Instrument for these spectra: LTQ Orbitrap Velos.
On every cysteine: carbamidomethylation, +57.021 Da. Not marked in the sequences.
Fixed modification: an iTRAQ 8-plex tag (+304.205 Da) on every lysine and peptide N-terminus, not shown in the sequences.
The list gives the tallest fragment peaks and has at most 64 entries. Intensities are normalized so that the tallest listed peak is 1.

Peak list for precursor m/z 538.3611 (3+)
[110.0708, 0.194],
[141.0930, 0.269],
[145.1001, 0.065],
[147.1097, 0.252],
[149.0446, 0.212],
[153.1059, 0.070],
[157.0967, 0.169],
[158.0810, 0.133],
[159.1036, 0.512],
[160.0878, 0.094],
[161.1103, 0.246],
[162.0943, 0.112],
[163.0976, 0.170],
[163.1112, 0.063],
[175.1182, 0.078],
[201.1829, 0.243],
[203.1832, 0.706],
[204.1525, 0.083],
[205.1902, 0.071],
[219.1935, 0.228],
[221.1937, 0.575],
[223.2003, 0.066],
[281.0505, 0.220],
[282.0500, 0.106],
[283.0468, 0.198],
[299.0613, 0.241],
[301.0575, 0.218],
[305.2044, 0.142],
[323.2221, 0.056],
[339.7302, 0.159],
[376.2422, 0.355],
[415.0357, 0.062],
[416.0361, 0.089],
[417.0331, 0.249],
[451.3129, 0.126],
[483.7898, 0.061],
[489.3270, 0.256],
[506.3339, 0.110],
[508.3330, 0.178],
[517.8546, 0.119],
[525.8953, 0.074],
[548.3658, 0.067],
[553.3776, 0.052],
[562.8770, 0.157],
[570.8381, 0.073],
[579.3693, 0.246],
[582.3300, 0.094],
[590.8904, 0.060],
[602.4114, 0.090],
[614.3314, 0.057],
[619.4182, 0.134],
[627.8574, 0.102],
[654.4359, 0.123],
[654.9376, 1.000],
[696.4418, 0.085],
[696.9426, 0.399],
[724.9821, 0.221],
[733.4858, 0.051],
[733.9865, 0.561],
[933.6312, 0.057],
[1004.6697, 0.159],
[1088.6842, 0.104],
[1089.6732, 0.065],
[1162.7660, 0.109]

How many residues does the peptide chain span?
7 residues in total.

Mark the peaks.
- tag ion, 305.2044
- b1+, 376.2422
- y1+, 451.3129
- b2+, 489.3270
- y4++, 506.3339
- y2+, 508.3330
- b4++, 517.8546
- b5++, 553.3776
- y5++, 562.8770
- y3+, 579.3693
- b3+, 602.4114
- y6++, 619.4182
- b6+, 1162.7660

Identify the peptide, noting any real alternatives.
AIIKAGK (confident)

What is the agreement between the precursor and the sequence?
Calculated m/z 538.3674 implies an error of -11.7 ppm.

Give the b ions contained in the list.
b1, b2, b3, b4, b5 and b6.